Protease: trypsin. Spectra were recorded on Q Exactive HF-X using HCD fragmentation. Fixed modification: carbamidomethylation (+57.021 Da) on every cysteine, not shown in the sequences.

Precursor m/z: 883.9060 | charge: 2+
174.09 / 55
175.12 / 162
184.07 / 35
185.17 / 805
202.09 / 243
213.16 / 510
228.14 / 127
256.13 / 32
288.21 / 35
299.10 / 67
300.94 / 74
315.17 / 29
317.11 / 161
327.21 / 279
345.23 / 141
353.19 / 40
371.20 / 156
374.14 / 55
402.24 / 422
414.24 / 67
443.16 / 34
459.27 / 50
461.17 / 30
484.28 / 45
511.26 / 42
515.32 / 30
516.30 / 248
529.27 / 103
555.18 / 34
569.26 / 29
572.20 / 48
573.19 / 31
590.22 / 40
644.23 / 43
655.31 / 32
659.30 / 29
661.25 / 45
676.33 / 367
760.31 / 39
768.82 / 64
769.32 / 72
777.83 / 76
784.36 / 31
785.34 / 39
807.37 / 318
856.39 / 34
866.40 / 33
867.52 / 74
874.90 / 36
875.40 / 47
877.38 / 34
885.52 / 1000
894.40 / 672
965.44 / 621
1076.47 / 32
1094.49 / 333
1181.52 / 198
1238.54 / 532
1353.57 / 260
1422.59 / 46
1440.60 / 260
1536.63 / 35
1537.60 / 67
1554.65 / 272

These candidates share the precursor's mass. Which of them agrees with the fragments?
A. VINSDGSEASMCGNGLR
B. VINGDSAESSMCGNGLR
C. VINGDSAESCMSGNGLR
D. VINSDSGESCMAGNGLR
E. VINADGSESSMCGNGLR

Best fit: A

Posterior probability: 0.99
Annotation: [(175.12, "y1"), (288.21, "y2"), (345.23, "y3"), (459.27, "y4"), (516.30, "y5"), (676.33, "y6"), (807.37, "y7"), (894.40, "y8"), (965.44, "y9"), (1094.49, "y10"), (1181.52, "y11"), (1238.54, "y12"), (1353.57, "y13"), (1440.60, "y14"), (1554.65, "y15"), (777.83, "y15^2+"), (213.16, "b2"), (327.21, "b3"), (414.24, "b4"), (529.27, "b5"), (1422.59, "b14"), (659.30, "y6-NH3"), (877.38, "y8-NH3"), (1076.47, "y10-H2O"), (1536.63, "y15-H2O"), (768.82, "y15-H2O^2+"), (769.32, "y15-NH3^2+"), (511.26, "b5-H2O"), (569.26, "b6-NH3"), (655.31, "b7-H2O"), (784.36, "b8-H2O"), (785.34, "b8-NH3"), (856.39, "b9-NH3"), (185.17, "a2"), (874.90, "precursor-H2O^2+"), (174.09, "int NS-CO"), (184.07, "int NS-H2O"), (202.09, "int NS"), (228.14, "int IN"), (299.10, "int NSD-H2O"), (315.17, "int INS"), (317.11, "int NSD"), (374.14, "int NSDG"), (875.40, "precursor-H2O^2+ iso1")]